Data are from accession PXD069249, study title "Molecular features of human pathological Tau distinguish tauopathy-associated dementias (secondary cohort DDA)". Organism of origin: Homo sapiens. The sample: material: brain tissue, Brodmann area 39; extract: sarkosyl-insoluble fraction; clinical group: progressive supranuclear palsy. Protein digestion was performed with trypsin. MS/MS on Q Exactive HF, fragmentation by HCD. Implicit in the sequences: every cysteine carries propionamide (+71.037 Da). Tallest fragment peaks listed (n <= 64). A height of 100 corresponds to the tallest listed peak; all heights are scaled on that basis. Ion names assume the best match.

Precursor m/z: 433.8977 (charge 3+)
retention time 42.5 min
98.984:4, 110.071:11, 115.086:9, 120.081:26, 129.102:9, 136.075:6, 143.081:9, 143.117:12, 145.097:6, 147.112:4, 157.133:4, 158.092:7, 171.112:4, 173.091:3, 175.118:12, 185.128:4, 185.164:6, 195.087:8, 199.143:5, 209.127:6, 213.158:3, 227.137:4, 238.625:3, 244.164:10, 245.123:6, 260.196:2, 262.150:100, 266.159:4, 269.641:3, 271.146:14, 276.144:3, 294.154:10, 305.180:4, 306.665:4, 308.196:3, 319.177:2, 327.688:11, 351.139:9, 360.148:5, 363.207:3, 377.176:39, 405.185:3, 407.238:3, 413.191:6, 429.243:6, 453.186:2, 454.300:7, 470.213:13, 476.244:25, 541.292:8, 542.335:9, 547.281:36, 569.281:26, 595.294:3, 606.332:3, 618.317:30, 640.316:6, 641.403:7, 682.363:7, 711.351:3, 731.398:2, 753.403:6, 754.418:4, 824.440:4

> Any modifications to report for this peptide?
No, none.

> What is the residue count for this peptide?
It contains 12 residues.

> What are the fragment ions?
110.071 imm(H) | 115.086 int AA-CO | 120.081 imm(F) | 143.081 int AA | 143.117 int AV-CO | 157.133 int IA-CO | 158.092 y1-NH3 | 171.112 int AV | 175.118 y1 | 185.128 int IA | 185.164 int VI-CO | 195.087 int HG | 213.158 int VI | 238.625 y4++ | 245.123 y2-NH3 | 262.150 y2 | 294.154 int HGV | 360.148 y3-NH3 | 377.176 y3 | 407.238 int HGVI | 413.191 b3 | 453.186 b4-NH3 | 470.213 b4 | 476.244 y4 | 547.281 y5 | 569.281 b5 | 618.317 y6 | 682.363 b6 | 731.398 y7 | 753.403 b7 | 824.440 b8

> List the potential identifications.
FQHGVIAAVDSR (0.99)

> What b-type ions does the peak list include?
b3, b4, b5, b6, b7 and b8.